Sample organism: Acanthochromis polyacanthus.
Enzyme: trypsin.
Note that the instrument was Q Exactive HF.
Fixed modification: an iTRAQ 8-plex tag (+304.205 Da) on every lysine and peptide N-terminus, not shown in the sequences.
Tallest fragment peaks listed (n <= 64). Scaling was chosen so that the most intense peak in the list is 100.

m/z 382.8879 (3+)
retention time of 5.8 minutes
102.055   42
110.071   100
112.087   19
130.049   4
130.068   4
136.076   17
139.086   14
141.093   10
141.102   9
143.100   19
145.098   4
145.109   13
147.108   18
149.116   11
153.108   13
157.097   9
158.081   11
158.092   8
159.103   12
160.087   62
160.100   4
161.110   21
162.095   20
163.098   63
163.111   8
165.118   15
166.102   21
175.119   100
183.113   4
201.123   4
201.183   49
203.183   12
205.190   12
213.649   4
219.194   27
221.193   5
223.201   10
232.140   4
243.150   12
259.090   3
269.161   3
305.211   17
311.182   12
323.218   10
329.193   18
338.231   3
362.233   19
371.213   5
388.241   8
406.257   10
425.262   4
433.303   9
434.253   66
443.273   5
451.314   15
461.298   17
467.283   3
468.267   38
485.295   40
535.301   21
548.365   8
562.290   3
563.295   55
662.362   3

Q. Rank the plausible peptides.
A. EEVPGRR, 0.98

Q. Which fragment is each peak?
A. 175.119 y1+, 388.241 y3+, 485.295 y4+, 243.150 y4++, 434.253 b1+, 563.295 b2+, 662.362 b3+, 158.092 y1-NH3+, 371.213 y3-NH3+, 467.283 y4-H2O+, 468.267 y4-NH3+, 406.257 a1+, 535.301 a2+, 311.182 internal PGR, 102.055 imm. E, 112.087 imm. R-NH3, 305.211 tag ion

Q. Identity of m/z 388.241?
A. For m/z 388.241, the assignment is y3+: the last 3 residues (GRR), charge 1+.

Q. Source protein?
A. Vacuolar proton pump subunit B (A0A3Q1FJP8), residues 306 to 312 (other genes whose proteins hold it: 2).

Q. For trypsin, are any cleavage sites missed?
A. 1, on the C-terminal side of R6.

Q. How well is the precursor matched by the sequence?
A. The mass error is -3.6 ppm, as the calculated m/z is 382.8893.